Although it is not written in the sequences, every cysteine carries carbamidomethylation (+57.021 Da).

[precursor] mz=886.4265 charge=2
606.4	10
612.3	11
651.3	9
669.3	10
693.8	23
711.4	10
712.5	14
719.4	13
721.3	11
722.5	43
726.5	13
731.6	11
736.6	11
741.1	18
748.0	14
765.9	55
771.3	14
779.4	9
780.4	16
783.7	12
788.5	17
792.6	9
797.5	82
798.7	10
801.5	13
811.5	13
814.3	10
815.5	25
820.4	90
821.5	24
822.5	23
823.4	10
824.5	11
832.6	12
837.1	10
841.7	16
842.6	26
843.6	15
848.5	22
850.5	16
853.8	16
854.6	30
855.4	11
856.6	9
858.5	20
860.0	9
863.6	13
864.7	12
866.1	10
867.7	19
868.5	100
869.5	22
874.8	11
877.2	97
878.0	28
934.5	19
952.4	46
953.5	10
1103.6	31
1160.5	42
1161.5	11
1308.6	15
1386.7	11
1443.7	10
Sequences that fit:
1. AAVSGPEGPGEPRQFIC (99%)
Modifications: only the fixed ones | Molecular formula: C76H118N22O25S | Monoisotopic mass: 1770.8359 Da | Error: +1.4 ppm | Matched intensity: 47% | Stretches of unproven order: P6-E7, P9-E11, P12-I16
Peak annotations: y_6+ (820.4), y_9+ (1103.6), y_10+ (1160.5), y_12+ (1386.7), y_12++ (693.8), y_13+ (1443.7), y_13++ (722.5), y_14++ (765.9), y_15++ (815.5), b_7+ (612.3), b_8+ (669.3), b_11+ (952.4), b_16++ (797.5), b_8-H2O+ (651.3), b_11-H2O+ (934.5), p-H2O++ (877.2), y_6+ isotope (821.5), b_11+ isotope (953.5), y_10+ isotope (1161.5)

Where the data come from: Experimental condition: run type: standard; material: synthetic tryptic peptide pool. Recorded with CID fragmentation (instrument: Orbitrap Fusion ETD). Fragments were measured at unit resolution, so match them within 0.5 m/z. The peptides are synthetic standards.